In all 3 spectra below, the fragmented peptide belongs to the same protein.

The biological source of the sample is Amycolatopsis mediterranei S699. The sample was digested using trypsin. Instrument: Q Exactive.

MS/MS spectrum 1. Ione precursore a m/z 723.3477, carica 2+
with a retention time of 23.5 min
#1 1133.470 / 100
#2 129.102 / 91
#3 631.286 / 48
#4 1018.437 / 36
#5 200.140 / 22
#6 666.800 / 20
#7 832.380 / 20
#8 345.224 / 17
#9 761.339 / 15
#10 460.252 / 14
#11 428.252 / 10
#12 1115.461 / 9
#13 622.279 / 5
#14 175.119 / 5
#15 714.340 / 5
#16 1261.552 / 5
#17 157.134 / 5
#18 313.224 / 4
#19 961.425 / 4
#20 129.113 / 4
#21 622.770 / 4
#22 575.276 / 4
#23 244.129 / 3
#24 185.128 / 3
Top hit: IAKDGEAGEDDVAR, almost certain, 99%
Annotation:
1133.470,y11
631.286,y12^2+
1018.437,y10
200.140,internal AK
666.800,y13^2+
832.380,y8
345.224,y3
761.339,y7
460.252,y4
428.252,b4
1115.461,y11-H2O
622.279,y12-H2O^2+
175.119,y1
714.340,p-H2O^2+
1261.552,y12
157.134,a2
313.224,b3
961.425,y9
129.113,R immonium
622.770,y12-NH3^2+
575.276,y5
244.129,internal KD
185.128,b2

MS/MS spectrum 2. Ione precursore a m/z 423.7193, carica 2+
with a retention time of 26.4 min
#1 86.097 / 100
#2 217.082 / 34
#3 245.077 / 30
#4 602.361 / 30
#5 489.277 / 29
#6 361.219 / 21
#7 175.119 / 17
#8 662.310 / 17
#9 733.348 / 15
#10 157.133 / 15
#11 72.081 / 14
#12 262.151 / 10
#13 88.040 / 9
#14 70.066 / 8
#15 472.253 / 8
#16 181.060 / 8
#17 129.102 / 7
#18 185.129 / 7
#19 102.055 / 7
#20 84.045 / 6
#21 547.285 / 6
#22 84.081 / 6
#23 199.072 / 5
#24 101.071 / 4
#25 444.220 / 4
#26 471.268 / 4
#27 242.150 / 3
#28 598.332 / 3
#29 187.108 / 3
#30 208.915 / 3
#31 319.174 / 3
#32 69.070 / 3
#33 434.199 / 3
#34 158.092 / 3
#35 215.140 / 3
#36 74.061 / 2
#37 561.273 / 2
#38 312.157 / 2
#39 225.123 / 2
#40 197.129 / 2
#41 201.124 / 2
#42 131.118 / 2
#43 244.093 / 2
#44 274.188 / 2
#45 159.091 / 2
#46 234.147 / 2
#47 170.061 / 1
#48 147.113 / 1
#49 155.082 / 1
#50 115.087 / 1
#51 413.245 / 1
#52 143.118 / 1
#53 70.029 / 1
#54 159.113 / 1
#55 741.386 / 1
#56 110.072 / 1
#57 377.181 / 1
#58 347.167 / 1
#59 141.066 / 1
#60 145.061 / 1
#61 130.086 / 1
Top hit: DELQSVR, almost certain, 99%
Annotation:
86.097,L/I immonium
217.082,a2
245.077,b2
602.361,y5
489.277,y4
361.219,y3
175.119,y1
72.081,V immonium
88.040,a1
472.253,y4-NH3
102.055,E immonium
84.045,E-H2O immonium
101.071,Q immonium
471.268,y4-H2O
242.150,internal LQ
187.108,internal SV
158.092,y1-NH3
274.188,y2
159.113,internal SV-CO

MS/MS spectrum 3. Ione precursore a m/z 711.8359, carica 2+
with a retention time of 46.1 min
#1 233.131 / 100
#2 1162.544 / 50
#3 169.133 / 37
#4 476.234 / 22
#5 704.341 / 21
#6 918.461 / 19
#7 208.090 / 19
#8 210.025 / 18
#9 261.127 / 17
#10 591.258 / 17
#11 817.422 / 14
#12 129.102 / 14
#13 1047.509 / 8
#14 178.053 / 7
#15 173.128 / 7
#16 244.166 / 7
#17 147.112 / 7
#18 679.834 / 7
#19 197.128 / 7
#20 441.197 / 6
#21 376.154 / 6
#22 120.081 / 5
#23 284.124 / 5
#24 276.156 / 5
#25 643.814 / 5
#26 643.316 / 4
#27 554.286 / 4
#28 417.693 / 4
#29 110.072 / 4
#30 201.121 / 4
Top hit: M(ox)IDETLLDAEEK, almost certain, 99%
Annotation:
233.131,a2
1162.544,y10
476.234,y4
704.341,y6
918.461,y8
261.127,b2
591.258,y5
817.422,y7
129.102,y1-H2O
1047.509,y9
147.112,y1
679.834,p-CH4SO^2+
197.128,b2-CH4SO
441.197,b4-CH4SO
376.154,b3
276.156,y2

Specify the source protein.
Ribosome-recycling factor (frr, A0A9R0NTW1).

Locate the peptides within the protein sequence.
MIDETLLDAEEK (1-12), DELQSVR (22-28), IAKDGEAGEDDVAR (142-155).

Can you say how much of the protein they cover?
Out of 185 residues, 33; that is 18%.